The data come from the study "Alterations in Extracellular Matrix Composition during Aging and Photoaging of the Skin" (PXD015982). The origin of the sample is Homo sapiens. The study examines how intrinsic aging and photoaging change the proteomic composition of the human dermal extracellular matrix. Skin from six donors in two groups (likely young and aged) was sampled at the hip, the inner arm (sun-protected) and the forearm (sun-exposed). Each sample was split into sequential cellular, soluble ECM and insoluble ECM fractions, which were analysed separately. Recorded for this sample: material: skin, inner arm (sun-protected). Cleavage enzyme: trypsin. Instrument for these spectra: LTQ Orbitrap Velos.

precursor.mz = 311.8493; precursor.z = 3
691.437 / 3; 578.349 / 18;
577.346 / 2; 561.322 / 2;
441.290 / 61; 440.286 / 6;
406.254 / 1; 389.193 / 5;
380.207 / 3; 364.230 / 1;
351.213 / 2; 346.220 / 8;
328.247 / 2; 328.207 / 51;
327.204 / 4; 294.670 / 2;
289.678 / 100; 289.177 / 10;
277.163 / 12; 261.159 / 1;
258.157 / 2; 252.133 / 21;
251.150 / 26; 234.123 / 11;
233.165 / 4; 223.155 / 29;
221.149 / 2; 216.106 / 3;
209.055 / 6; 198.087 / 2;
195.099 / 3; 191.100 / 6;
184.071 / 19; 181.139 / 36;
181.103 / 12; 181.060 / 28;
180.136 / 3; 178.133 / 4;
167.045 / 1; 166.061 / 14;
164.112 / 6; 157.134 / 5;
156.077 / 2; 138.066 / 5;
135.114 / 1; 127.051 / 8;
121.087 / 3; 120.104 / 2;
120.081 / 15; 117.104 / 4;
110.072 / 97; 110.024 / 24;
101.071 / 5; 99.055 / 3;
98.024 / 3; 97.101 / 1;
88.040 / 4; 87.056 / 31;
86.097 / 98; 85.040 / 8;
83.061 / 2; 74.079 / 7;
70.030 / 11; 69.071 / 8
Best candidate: NGAIHIFR(+6)
Chance of being right: 98%
Modified residues: a heavy SILAC label on R8; Molecular formula: C36[13C]6H66N14O10; Theoretical neutral mass: 932.5288 Da; Precursor error: -2.9 ppm; Explained intensity: 67%; Protein match: Periostin (POSTN, Q15063)
Assignments: imm L/I 86.097, a1 87.056, imm H 110.072, imm F 120.081, y1-NH3 164.112, y1 181.139, y3++ 221.149, internal-IH-CO 223.155, internal-IF-CO 233.165, internal-IH 251.150, internal-IF 261.159, y4++ 289.678, y2 328.207, y5++ 346.220, y3 441.290, y4-NH3 561.322, y4 578.349, y5 691.437